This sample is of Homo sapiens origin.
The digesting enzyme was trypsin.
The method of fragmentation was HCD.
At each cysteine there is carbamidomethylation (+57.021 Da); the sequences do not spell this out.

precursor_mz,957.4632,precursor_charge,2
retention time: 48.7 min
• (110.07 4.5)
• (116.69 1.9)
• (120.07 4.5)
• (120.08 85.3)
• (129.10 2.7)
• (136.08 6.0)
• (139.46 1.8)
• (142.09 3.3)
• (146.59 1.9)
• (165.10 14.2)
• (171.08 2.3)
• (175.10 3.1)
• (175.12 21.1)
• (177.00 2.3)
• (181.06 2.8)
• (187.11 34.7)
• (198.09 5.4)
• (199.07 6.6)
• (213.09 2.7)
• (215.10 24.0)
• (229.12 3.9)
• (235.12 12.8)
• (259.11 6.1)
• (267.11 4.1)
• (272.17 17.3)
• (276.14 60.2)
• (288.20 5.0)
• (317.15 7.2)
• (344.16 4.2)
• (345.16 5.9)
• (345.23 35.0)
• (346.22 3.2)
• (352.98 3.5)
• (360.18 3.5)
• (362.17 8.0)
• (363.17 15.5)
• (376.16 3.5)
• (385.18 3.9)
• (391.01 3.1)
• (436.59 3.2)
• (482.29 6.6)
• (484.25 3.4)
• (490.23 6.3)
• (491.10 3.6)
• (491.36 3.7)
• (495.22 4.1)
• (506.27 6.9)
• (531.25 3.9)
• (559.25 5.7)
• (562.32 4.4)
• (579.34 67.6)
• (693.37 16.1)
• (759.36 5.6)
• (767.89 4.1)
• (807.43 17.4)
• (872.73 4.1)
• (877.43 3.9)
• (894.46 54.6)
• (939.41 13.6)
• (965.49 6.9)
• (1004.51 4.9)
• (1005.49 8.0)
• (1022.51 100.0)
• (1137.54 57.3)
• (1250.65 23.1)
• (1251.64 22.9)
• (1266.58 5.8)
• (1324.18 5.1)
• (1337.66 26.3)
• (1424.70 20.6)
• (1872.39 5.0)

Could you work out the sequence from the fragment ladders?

The neutral mass calculated from the precursor m/z 957.4632 and charge 2+ is 1912.912 Da.

The y-ion series, read from the C-terminus, with a start of 19.018 (water plus a proton):
y1 175.12: +156.10 = R
y2 288.20: +113.08 = L/I
y3 345.23: +57.03 = G
y4 482.29: +137.06 = H
y5 579.34: +97.05 = P
y6 693.37: +114.03 = N
y7 807.43: +114.06 = N
y8 894.46: +87.03 = S
y9 965.49: +71.03 = A
y10 1022.51: +57.02 = G
y11 1137.54: +115.03 = D
y13 1337.66: +200.12 = a mass that would fit L/I + S, or T + V
y14 1424.70: +87.04 = S
Between the last y ion and the whole peptide (MH+): 489.22 = a gap (residues unknown)

Reading from the N-terminal end, the b series starts at a proton (1.007):
b2 215.10: +214.09 = a mass that would fit D + V
b3 362.17: +147.07 = F
b4 490.23: +128.06 = Q

These singly charged ions give only part of the sequence: <gap 214.09>FQS<gap 200.12>DGASNNPHGLR. L = Leu or Ile.

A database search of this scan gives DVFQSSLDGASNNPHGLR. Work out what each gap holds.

DV weighs 214.095, for the gap of 214.09.
SL weighs 200.116, for the gap of 200.12.
Peptide mass: 1912.903 Da (calculated).

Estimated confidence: almost certain
Labelled peaks: 175.12 -> y1, 288.20 -> y2, 345.23 -> y3, 482.29 -> y4, 579.34 -> y5, 693.37 -> y6, 807.43 -> y7, 894.46 -> y8, 965.49 -> y9, 1022.51 -> y10, 1137.54 -> y11, 1337.66 -> y13, 1424.70 -> y14, 215.10 -> b2, 362.17 -> b3, 490.23 -> b4, 562.32 -> y5-NH3, 877.43 -> y8-NH3, 1004.51 -> y10-H2O, 1005.49 -> y10-NH3, 344.16 -> b3-H2O, 559.25 -> b5-H2O, 759.36 -> b7-H2O, 187.11 -> a2, 229.12 -> internal-LD, 235.12 -> internal-PH, 276.14 -> internal-FQ, 345.16 -> internal-FQS-H2O, 363.17 -> internal-FQS, 110.07 -> imm(H), 120.08 -> imm(F)